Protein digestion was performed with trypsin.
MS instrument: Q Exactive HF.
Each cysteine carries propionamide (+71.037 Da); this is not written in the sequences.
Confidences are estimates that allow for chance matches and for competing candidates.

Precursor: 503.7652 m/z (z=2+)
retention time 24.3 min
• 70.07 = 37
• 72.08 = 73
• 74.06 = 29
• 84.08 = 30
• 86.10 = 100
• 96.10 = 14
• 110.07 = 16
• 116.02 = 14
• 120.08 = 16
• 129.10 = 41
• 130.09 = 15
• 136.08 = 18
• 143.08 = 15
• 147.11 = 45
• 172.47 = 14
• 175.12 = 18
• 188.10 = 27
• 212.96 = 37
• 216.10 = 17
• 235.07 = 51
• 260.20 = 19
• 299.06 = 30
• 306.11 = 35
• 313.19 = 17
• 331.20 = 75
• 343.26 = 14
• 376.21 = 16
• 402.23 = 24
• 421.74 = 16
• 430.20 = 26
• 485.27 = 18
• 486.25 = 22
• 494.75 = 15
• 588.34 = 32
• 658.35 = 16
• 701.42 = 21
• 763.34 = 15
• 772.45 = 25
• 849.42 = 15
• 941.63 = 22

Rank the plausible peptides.
M[+15.9949]SALSVAPSK
Assignment confidence: 0.99
Other candidates: none close

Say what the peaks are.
[(70.07, "immonium P"), (72.08, "immonium V"), (84.08, "immonium K-NH3"), (86.10, "immonium L/I"), (129.10, "y1-H2O"), (130.09, "y1-NH3"), (147.11, "y1"), (235.07, "b2"), (306.11, "b3"), (313.19, "y3-H2O"), (331.20, "y3"), (402.23, "y4"), (588.34, "y6"), (701.42, "y7"), (772.45, "y8")]

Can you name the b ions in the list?
b2 and b3.